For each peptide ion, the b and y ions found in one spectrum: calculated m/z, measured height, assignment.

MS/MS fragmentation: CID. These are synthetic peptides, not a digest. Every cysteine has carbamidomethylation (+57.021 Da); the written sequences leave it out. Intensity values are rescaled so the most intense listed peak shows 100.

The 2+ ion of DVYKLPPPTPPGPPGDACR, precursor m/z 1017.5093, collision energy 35
378.166:3 b3+
406.187:3 y3+
506.261:7 b4+
512.237:2 y10++
554.805:2 b10++
603.332:1 b11++
611.288:1 y12++
619.345:24 b5+
631.843:1 b12++
659.814:3 y13++
675.288:1 y6+
708.340:9 y14++
716.398:3 b6+
757.406:3 b15++
764.882:3 y15++
772.341:3 y7+
813.451:2 b7+
814.920:2 b16++
828.930:2 y16++
829.362:4 y8+
850.438:1 b17++
910.503:8 b8+
926.415:3 y9+
930.453:2 b18++
959.996:4 y18++
1023.468:1 y10+
1108.604:1 b10+
1124.515:2 y11+
1221.568:3 y12+
1262.678:2 b12+
1318.621:8 y13+
1415.674:100 y14+
1528.758:3 y15+
1628.832:3 b16+
1859.900:1 b18+

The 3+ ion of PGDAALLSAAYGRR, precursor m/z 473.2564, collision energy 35
155.081:3 b2+
270.108:8 b3+
341.146:5 b4+
347.193:1 y6++
390.709:4 y7++
412.183:2 b5+
447.251:8 y8++
503.793:12 y9++
525.267:2 b6+
539.312:21 y10++
551.305:1 y4+
574.830:23 y11++
622.342:3 y5+
632.344:46 y12++
660.855:100 y13++

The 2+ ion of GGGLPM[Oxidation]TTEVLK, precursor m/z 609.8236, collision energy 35
260.197:2 y2+
285.156:15 b4+
359.265:1 y3+
382.208:1 b5+
467.749:97 y8++
488.308:4 y4+
524.291:7 y9++
529.244:2 b6+
552.802:3 y10++
581.313:2 y11++
589.356:3 y5+
690.403:3 y6+
731.339:1 b8+
837.439:2 y7+
860.382:1 b9+
934.491:100 y8+
959.450:3 b10+
1047.575:2 y9+
1072.534:7 b11+